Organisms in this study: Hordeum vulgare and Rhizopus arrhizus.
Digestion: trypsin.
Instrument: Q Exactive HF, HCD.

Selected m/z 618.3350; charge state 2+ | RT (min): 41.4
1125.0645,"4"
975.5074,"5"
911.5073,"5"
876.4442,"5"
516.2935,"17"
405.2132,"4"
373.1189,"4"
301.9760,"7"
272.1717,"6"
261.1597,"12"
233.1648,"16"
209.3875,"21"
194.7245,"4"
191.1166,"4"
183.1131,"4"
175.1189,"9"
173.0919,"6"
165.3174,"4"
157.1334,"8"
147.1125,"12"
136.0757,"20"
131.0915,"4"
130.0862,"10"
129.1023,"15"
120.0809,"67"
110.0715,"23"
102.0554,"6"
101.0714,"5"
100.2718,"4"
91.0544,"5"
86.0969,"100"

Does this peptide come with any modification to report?
Yes. Present: oxidation on M5.

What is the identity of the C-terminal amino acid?
Residue: arginine (R).

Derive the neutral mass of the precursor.
The neutral mass is 1234.655 Da, from (m/z − 1.00728) × 2.

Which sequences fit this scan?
{"LFVNM[+15.9949]VPFPR": 0.99}

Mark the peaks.
86.10: immonium L/I; 120.08: immonium F; 175.12: y1; 233.16: a2; 261.16: b2; 272.17: y2; 516.29: y4; 876.44: y7; 911.51: y8-CH4SO; 975.51: y8

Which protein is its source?
Tubulin beta chain (G6F51_002644, A0A9P6YJC3, Rhizopus oryzae), residues 999 to 1008; the same sequence is also encoded elsewhere (other genes: 4).

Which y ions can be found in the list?
y1, y2, y4, y7 and y8.

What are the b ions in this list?
b2.

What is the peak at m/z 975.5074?
Ion: y8. m/z: 975.5074. Corresponds to the last 8 residues (VNMVPFPR), charge 1+.